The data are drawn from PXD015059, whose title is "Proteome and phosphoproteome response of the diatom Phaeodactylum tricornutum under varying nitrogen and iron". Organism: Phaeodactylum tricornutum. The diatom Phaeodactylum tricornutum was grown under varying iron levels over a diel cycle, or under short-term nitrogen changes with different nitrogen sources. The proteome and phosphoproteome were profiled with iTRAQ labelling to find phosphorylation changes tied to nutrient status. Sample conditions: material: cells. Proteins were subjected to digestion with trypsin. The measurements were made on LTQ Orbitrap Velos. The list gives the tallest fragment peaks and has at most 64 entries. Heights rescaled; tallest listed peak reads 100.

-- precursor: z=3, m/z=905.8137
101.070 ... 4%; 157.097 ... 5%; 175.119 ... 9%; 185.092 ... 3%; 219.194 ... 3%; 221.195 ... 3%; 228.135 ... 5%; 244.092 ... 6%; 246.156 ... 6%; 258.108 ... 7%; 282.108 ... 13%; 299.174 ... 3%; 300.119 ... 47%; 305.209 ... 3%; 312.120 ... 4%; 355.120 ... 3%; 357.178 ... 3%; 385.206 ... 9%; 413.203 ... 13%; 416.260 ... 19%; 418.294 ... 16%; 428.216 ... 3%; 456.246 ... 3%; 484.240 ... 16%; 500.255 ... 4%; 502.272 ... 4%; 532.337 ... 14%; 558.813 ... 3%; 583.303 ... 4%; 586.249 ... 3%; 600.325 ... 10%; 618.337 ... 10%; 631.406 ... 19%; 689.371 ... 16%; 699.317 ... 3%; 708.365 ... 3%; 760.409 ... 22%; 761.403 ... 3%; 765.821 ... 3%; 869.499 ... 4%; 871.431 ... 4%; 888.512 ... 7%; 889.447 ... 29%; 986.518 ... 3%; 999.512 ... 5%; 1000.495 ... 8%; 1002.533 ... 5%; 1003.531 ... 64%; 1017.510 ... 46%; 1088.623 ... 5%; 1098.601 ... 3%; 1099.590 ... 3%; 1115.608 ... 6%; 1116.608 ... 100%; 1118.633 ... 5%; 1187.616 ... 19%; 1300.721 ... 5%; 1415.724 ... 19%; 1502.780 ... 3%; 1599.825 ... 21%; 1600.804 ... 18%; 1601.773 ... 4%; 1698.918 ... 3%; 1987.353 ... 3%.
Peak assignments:
175.12  y1 +R
246.16  y2 +A
416.26  y4 +GL
618.34  y5 +W[+15.9949]
689.37  y6 +A
760.41  y7 +A
889.45  y8 +E
1017.51  y9 +Q
1187.62  y11 +AV
708.37  y13(2+) +DL
1502.78  y14 +S
418.29  b1 +[+304.2054]-I
532.34  b2 +N
631.41  b3 +V
888.51  b5 +EQ
1003.53  b6 +D
1116.61  b7 +L
1300.72  b9 +PS
1415.72  b10 +D
1599.83  b12 +LA
1698.92  b13 +V
871.43  y8-18
999.51  y9-18
1000.50  y9-17
500.26  y9-18(2+)
986.52  b6-17
1098.60  b7-18
1099.59  b7-17
1088.62  a7
157.10  internal PS-28
185.09  internal PS
228.14  internal VQ
244.09  internal QD
258.11  internal EQ
282.11  internal PSD-18
300.12  internal PSD
357.18  internal VEQ
413.20  internal DLPS
428.22  internal AVQE
484.24  internal PSDLA
583.30  internal PSDLAV
101.07  imm. Q
305.21  tag ion
Potential peptides:
* [+304.2054]-INVEQDLPSDLAVQEAAW[+15.9949]GLAR (prob. 90%)
Mods: an iTRAQ 8-plex tag on the N-terminus and oxidation on W18
Chemical formula: C112[13C]7H191N32[15N]O39
Calculated mass: 2714.4182 Da
Precursor mass error: +0.4 ppm
Share of listed intensity explained: 86%
Cleavages seen: 19 of 21
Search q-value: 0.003
Source protein: Fructose-bisphosphate aldolase (PTTT1_LOCUS32961, A0A8J9TRB0)
Organism: Phaeodactylum tricornutum
Precursor neutral mass: 2714.419 Da
Order not fixed by the main ion series: E4-Q5, G19-L20